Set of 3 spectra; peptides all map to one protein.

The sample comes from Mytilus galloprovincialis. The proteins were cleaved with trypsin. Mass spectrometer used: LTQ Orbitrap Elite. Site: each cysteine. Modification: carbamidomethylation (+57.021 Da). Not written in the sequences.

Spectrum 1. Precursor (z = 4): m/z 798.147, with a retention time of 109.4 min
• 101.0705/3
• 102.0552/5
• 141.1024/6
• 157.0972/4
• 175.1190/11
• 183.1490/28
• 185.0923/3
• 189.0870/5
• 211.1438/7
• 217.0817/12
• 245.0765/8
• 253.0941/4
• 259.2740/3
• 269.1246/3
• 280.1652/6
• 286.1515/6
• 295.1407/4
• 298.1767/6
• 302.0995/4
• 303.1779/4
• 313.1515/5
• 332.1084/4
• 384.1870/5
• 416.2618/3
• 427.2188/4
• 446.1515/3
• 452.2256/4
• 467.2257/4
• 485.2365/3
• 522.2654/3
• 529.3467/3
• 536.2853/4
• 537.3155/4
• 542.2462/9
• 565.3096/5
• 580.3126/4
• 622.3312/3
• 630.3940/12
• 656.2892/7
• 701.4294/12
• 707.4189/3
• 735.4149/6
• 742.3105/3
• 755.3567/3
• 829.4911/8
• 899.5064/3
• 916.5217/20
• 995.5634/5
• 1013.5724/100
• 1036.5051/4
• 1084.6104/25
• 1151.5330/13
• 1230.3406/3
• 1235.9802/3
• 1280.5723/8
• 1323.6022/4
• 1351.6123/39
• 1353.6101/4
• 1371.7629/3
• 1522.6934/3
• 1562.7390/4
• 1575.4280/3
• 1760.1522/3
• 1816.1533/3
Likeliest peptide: AKDHLGIDGEDEAPISEDNVAPSQATIIQR (99%)
Peak identities: {"175.12": "y1", "303.18": "y2", "416.26": "y3", "529.35": "y4", "630.39": "y5", "701.43": "y6", "829.49": "y7", "916.52": "y8", "1013.57": "y9", "1084.61": "y10", "452.23": "b4", "565.31": "b5", "622.33": "b6", "735.41": "b7", "1036.51": "b10", "1151.53": "b11", "1280.57": "b12", "1351.61": "b13", "286.15": "y2-17", "995.56": "y9-18", "537.32": "a5", "707.42": "a7", "157.10": "internal PS-28", "183.15": "internal PI-28", "185.09": "internal PS", "189.09": "internal SE-28", "211.14": "internal PI", "217.08": "internal SE", "245.08": "internal ED", "253.09": "internal DH", "280.17": "internal PIS-18", "295.14": "internal PSQ-18", "298.18": "internal PIS", "302.10": "internal DGE", "313.15": "internal PSQ", "332.11": "internal SED", "384.19": "internal APSQ", "427.22": "internal PISE", "446.15": "internal SEDN", "485.24": "internal PSQAT", "542.25": "internal PISED", "656.29": "internal PISEDN", "101.07": "imm. Q", "102.06": "imm. E"}

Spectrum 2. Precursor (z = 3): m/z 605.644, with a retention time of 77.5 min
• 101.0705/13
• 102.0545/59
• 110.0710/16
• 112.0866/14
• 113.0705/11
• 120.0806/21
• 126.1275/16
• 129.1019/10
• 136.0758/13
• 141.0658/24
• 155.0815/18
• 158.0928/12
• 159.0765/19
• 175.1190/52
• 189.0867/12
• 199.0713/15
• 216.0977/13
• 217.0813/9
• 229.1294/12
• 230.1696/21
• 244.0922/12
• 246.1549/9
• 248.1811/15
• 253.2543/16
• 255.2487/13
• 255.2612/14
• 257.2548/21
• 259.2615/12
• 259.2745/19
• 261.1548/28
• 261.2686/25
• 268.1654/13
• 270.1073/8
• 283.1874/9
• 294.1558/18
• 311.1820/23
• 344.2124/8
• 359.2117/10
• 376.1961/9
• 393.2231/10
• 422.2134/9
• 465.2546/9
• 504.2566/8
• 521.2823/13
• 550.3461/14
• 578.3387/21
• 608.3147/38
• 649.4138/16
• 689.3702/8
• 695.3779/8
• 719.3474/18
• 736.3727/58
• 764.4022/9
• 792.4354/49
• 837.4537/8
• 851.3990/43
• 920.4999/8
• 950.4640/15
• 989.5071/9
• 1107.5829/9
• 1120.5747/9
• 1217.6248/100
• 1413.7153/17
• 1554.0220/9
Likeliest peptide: ASEPGRPGLVDQSQFAR (99%)
Peak identities: {"175.12": "y1", "246.15": "y2", "393.22": "y3", "521.28": "y4", "608.31": "y5", "736.37": "y6", "851.40": "y7", "950.46": "y8", "1120.57": "y10", "1217.62": "y11", "764.40": "y14^2", "159.08": "b2", "158.09": "y1-17", "229.13": "y2-17", "376.20": "y3-17", "504.26": "y4-17", "719.35": "y6-17", "1413.72": "y13-17", "141.07": "b2-18", "270.11": "b3-18", "155.08": "internal PG", "189.09": "internal SE-28", "199.07": "internal SE-18", "216.10": "internal QS", "217.08": "internal SE", "244.09": "internal DQ", "268.17": "internal PGL", "311.18": "internal PGR", "465.25": "internal PGRPG", "578.34": "internal PGRPGL", "101.07": "imm. Q", "102.05": "imm. E", "112.09": "imm. R-17", "120.08": "imm. F"}

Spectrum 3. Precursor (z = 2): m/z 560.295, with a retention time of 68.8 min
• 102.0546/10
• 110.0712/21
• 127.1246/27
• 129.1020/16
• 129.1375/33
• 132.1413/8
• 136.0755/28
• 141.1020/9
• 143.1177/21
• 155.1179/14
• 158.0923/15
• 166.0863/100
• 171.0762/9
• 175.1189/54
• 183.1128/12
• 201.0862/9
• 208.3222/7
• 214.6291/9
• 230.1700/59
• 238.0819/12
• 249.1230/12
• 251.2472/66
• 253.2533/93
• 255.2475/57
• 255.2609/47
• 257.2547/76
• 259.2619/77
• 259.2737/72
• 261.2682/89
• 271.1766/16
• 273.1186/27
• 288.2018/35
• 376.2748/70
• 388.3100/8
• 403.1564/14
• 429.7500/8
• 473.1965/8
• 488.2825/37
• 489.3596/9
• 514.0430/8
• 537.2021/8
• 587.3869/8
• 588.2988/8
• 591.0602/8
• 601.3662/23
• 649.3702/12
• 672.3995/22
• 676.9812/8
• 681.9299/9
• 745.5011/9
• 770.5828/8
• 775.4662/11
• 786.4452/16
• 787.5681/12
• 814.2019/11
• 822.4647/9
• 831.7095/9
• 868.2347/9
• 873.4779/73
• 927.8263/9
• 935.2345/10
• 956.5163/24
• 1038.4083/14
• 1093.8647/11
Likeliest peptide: VM[Oxidation]SNALAELR (99%)
Peak identities: {"175.12": "y1", "288.20": "y2", "488.28": "y4", "601.37": "y5", "672.40": "y6", "786.45": "y7", "873.48": "y8", "158.09": "y1-17", "271.18": "y2-17", "956.52": "y9-64", "183.11": "b2-64", "102.05": "imm. E"}

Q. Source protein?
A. Talin (MGAL_10B081162, A0A8B6F0P5).